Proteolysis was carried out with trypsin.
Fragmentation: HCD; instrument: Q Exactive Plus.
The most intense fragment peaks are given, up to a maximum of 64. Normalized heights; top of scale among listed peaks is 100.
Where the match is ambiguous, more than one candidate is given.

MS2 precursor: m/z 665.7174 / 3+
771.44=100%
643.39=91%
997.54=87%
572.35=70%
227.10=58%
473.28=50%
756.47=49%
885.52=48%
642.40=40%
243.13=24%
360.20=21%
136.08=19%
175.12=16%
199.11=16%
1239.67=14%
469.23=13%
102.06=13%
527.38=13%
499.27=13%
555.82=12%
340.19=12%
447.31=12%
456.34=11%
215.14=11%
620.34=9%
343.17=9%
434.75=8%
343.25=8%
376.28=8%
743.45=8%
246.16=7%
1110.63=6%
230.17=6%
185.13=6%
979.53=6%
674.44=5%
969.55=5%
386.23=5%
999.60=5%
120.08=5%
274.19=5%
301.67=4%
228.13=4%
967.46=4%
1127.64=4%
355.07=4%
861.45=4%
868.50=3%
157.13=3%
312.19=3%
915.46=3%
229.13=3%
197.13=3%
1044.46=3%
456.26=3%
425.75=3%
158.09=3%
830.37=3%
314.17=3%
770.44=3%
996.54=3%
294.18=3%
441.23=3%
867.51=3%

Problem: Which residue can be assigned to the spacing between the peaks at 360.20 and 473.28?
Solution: The gap is 113.08, which matches leucine or isoleucine (L/I), residue mass 113.08.

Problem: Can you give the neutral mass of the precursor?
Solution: 1994.130 Da, i.e. (m/z − 1.00728) × 3.

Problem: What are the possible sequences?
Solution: (tmt)-LLADEPEIELAVINAR
How sure: secure, 99%

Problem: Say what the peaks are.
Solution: 771.44 -> b5; 643.39 -> y6; 997.54 -> b7; 572.35 -> y5; 227.10 -> EP internal; 473.28 -> y4; 756.47 -> y7; 885.52 -> y8; 642.40 -> b4; 243.13 -> EI internal; 360.20 -> y3; 175.12 -> y1; 199.11 -> EP-CO internal; 1239.67 -> b9; 469.23 -> EPEI internal; 102.06 -> imm(E); 527.38 -> b3; 555.82 -> y10-NH3(2+); 340.19 -> PEI internal; 456.34 -> b2; 215.14 -> EI-CO internal; 343.17 -> y3-NH3; 434.75 -> y8-NH3(2+); 343.25 -> b1; 743.45 -> a5; 246.16 -> y2; 1110.63 -> b8; 230.17 -> cleaved tag; 185.13 -> LA internal; 979.53 -> b7-H2O; 969.55 -> a7; 228.13 -> IN internal; 1127.64 -> y10; 868.50 -> b6; 157.13 -> LA-CO internal; 229.13 -> y2-NH3; 456.26 -> y4-NH3; 158.09 -> y1-NH3; 314.17 -> ELA internal; 867.51 -> y8-H2O

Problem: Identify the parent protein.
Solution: Glyceraldehyde-3-phosphate dehydrogenase (gap, A0A6P1ZHM0), residues 20 to 35.

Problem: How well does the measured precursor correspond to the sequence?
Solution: The error is +2.6 ppm, given a calculated m/z of 665.7156.